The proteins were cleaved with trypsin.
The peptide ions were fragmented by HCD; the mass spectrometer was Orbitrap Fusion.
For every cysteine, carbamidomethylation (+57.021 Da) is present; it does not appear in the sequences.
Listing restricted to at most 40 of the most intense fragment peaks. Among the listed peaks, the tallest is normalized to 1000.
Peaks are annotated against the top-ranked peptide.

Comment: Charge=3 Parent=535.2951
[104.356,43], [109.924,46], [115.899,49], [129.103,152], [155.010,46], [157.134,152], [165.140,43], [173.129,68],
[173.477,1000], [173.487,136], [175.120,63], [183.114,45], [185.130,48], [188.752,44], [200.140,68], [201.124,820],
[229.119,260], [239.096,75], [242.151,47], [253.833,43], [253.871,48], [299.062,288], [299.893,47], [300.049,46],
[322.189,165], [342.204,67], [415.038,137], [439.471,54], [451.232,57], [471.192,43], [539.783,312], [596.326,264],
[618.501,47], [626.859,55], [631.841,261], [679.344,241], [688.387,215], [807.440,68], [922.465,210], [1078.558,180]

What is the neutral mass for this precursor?
Neutral mass = 3 × (m/z − 1.00728) = 1602.863 Da.

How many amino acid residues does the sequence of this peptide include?
Number of residues: 14.

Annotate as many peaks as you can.
y1+ +R = 175.120; y2+ +F = 322.189; y3+ +E = 451.232; y5+ +DI = 679.344; y6+ +K = 807.440; y7+ +D = 922.465; y9+ +GV = 1078.558; y9++ = 539.783; y10++ +L = 596.326; y11++ +A = 631.841; y12++ +L = 688.387; b2+ +DL = 229.119; b3+ +L = 342.204; a2+ = 201.124; int LA-CO = 157.134; int LA = 185.130; int ALG = 242.151

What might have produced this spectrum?
DLLALGVDKDIEFR
Match probability: 0.99